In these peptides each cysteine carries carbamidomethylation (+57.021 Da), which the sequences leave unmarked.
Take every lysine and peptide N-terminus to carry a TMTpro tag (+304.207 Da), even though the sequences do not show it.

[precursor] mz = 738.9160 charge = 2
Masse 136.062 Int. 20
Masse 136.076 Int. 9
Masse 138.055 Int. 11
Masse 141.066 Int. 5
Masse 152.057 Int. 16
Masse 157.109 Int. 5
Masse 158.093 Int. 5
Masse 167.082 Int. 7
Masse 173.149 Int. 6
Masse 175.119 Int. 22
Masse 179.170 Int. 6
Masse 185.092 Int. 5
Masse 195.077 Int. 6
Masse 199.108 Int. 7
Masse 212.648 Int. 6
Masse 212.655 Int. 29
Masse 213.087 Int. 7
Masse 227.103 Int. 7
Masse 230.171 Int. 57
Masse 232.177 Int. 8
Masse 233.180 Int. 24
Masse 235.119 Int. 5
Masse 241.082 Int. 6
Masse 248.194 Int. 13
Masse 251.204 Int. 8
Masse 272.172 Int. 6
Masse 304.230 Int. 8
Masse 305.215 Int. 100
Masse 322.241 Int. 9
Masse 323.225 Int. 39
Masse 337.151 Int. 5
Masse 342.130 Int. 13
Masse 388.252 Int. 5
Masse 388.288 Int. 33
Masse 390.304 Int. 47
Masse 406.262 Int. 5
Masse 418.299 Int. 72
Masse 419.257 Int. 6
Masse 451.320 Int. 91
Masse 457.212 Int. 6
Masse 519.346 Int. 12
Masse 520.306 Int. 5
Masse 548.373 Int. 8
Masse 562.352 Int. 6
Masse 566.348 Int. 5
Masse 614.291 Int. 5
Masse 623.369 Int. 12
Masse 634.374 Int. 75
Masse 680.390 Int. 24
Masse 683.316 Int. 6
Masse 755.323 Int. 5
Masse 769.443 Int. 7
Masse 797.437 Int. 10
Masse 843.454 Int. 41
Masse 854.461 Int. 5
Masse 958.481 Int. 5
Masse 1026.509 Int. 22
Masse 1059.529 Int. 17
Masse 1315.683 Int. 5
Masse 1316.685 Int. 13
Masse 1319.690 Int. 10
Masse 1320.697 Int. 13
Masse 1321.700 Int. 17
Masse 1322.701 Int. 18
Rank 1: ITDYGGDK
Certainty: very high
Chemical formula: C53[13C]14H107N11[15N]4O21
Theoretical neutral mass: 1475.8117 Da
Error: +3.9 ppm
Cleavages seen: 7 of 7
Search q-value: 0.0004
Protein match: U5 small nuclear ribonucleoprotein 200 kDa helicase (Snrnp200, Q6P4T2)
Position in protein: 179-186
Annotated peaks: [(305.215, "tag ion"), (451.320, "y1"), (634.374, "b3"), (418.299, "b1"), (390.304, "a1"), (843.454, "y5"), (680.390, "y4"), (1026.509, "b7"), (1059.529, "y7"), (519.346, "b2"), (623.369, "y3"), (797.437, "b4"), (136.076, "immonium Y"), (769.443, "a4"), (958.481, "y6"), (566.348, "y2"), (854.461, "b5")]

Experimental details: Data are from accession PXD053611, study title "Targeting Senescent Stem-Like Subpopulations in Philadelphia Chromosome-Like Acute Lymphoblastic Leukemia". The biological material was derived from Mus musculus. Digest: trypsin. Setup: Q Exactive HF, HCD.